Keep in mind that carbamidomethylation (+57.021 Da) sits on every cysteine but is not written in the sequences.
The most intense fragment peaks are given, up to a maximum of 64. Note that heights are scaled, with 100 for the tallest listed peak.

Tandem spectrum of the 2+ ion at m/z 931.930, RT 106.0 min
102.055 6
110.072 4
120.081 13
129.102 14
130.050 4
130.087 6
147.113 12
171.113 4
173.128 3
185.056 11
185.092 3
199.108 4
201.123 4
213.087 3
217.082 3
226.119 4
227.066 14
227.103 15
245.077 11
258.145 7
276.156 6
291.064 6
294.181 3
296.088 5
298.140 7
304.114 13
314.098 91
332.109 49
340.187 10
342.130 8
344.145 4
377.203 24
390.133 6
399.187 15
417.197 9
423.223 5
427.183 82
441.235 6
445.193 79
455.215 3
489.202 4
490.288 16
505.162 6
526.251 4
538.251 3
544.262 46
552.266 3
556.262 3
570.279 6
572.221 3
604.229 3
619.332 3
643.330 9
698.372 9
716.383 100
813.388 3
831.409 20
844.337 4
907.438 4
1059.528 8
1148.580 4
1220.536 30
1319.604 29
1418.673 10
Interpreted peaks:
E immonium	102.06
y_1-18	129.10
y_1-17	130.09
y_1	147.11
y_2-18	258.15
y_2	276.16
int PEL	340.19
int DPE	342.13
int EVD	344.15
y_3	377.20
int PELT	441.24
int DPEL	455.22
y_4	490.29
int PELTE	570.28
y_5	619.33
y_6-18	698.37
y_6	716.38
y_7	831.41
y_9	1059.53
Candidate sequences:
  (+43.01)-SDSLVVCEVDPELTEK, fairly high
Modified residues: carbamylation on the N-terminus
Chemical formula: C77H127N19O32S
Calculated monoisotopic mass: 1861.8615 Da
Matched intensity: 29%
Backbone bonds with an ion: 8 of 15
Taxon: Homo sapiens
Neutral mass: 1861.845 Da
Residues whose order the peaks leave open: S1-C7, E8-V9

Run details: The sample was taken from Homo sapiens. Sample conditions: material: T lymphocyte nuclei; extract: TiO2 phosphopeptide enrichment; silac mix: resting vs IL-2 stimulated 5 min. Digestion was done with trypsin. Tandem mass spectra were obtained by HCD.